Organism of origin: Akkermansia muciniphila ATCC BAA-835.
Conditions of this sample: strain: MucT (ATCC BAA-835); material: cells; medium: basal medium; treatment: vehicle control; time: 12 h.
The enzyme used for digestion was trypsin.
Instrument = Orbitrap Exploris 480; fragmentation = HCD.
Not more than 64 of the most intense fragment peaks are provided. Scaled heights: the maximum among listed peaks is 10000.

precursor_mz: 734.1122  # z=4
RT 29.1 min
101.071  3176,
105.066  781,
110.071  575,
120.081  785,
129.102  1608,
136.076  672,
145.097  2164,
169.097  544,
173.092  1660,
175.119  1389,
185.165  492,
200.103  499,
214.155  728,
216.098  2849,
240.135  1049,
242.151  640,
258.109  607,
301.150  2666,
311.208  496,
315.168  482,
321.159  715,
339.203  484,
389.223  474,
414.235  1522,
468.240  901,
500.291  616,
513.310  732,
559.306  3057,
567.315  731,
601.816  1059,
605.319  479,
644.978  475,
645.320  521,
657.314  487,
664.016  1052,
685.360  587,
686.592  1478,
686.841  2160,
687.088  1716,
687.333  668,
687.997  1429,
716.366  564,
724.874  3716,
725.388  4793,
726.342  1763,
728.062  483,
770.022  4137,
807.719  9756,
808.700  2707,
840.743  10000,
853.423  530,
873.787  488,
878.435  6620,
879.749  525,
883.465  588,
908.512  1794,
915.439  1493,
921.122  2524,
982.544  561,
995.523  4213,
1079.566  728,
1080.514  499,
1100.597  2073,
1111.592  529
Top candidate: TAQLVIMDESACRTPDRLPEYTGNPR
Conf.: probable, 90%
Also possible: n/a
Mods: none
Bonds covered: 10 of 25
Observed mass: 2932.420 Da
Residues whose order the peaks leave open: T1-A2, S10-D16, R17-P25
Marked peaks:
ion	m/z
y22^3	840.743
y21^3	807.719
y23^3	878.435
y20^3	770.022
imm(Q)	101.071
b3	301.150
y24^3	921.122
a2	145.097
y19^3	726.342
b2	173.092
b4	414.235
y8-18	915.439
y18^3	687.997
y1	175.119
y10^2	601.816
b5	513.310
QL-28 internal	214.155
imm(Y)	136.076
QL internal	242.151
AQ internal	200.103
y17^3	644.978